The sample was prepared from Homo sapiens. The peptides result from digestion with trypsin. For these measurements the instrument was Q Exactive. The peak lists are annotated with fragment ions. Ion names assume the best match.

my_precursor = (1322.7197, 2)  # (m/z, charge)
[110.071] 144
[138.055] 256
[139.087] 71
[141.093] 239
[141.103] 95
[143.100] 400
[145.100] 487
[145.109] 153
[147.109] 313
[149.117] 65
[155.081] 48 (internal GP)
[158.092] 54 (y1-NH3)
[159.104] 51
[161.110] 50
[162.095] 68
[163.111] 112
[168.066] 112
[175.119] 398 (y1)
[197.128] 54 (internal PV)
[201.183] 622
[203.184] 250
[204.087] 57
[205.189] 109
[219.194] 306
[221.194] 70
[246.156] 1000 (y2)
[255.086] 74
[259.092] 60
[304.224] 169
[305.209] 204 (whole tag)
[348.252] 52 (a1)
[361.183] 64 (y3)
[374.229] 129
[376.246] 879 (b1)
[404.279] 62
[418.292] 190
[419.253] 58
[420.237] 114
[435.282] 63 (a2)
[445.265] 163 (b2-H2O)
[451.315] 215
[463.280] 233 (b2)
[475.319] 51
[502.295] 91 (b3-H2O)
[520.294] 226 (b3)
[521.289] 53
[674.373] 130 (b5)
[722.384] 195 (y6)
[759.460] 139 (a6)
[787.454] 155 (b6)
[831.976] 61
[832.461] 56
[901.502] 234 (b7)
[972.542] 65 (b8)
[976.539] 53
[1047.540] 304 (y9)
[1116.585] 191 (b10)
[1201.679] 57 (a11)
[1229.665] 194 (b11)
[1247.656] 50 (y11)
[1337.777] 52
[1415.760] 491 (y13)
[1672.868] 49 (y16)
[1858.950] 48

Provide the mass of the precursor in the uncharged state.
2643.425 Da, obtained as 2 × (m/z − 1.00728).

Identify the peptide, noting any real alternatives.
[iTRAQ8plex]-ASGPGLNASGIPASLPVEFTIDAR
Est. probability: 99%

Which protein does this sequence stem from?
Filamin-C (FLNC, Q14315), residues 1544 to 1567.